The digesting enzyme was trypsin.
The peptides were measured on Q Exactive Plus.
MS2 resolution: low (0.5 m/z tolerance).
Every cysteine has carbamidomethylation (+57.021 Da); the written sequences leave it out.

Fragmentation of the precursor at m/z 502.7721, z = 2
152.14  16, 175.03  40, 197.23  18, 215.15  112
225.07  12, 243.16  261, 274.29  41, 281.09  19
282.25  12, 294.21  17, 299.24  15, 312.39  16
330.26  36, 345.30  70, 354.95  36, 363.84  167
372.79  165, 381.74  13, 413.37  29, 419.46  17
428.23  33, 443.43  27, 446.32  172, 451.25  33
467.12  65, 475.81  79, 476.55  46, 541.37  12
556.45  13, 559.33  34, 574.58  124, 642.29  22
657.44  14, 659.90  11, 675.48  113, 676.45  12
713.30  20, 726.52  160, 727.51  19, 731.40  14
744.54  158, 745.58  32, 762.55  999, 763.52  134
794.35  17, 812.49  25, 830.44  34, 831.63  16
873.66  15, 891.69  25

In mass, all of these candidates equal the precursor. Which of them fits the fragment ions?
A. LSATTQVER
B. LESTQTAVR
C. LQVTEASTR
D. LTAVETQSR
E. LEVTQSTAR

The answer is B.

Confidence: 0.99
Peak labels: 762.55 y7 | 243.16 b2 | 446.32 y4 | 372.79 y7-H2O++ | 744.54 y7-H2O | 763.52 y7 isotope | 574.58 y5 | 675.48 y6 | 215.15 a2 | 345.30 y3 | 274.29 y2 | 330.26 b3 | 559.33 b5 | 830.44 b8 | 428.23 y4-H2O | 745.58 y7-H2O isotope | 413.37 b4-H2O | 812.49 b8-H2O | 642.29 b6-H2O | 831.63 b8 isotope | 731.40 b7 | 676.45 y6 isotope